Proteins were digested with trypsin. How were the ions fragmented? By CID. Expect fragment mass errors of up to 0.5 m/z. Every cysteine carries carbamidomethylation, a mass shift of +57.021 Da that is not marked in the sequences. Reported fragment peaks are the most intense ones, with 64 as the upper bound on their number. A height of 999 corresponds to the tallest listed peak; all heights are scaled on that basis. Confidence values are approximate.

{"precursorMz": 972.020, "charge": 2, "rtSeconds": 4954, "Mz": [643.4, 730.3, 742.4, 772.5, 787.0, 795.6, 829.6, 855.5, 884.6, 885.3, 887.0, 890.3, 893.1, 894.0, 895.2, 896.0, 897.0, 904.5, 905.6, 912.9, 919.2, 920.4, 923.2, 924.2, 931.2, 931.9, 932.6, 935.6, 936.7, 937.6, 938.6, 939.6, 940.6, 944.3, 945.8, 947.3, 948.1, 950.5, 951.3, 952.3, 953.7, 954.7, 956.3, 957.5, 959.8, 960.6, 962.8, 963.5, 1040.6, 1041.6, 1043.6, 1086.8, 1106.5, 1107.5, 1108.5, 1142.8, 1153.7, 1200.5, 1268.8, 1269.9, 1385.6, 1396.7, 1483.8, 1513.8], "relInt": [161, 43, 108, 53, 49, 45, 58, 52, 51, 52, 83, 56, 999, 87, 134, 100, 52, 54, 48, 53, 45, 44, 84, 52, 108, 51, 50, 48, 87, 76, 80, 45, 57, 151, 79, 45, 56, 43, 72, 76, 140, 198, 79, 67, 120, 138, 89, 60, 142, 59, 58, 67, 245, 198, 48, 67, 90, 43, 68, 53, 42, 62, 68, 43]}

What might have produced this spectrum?
GTPGFSGADLANLVNVAALR
Match confidence: 99%

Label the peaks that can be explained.
643.4 (y6); 742.4 (y7); 855.5 (y8); 1040.6 (y10); 1153.7 (y11); 1268.8 (y12); 1483.8 (y15); 893.1 (y18++); 1513.8 (b16); 885.3 (b10-H2O); 956.3 (b11-H2O); 962.8 (parent-H2O++); 1041.6 (y10 isotope); 1269.9 (y12 isotope)

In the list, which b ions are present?
b16.

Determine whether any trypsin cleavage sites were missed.
Count: 0.

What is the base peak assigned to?
The peak at m/z 893.1 is y18++: the last 18 residues (PGFSGADLANLVNVAALR), charge 2+.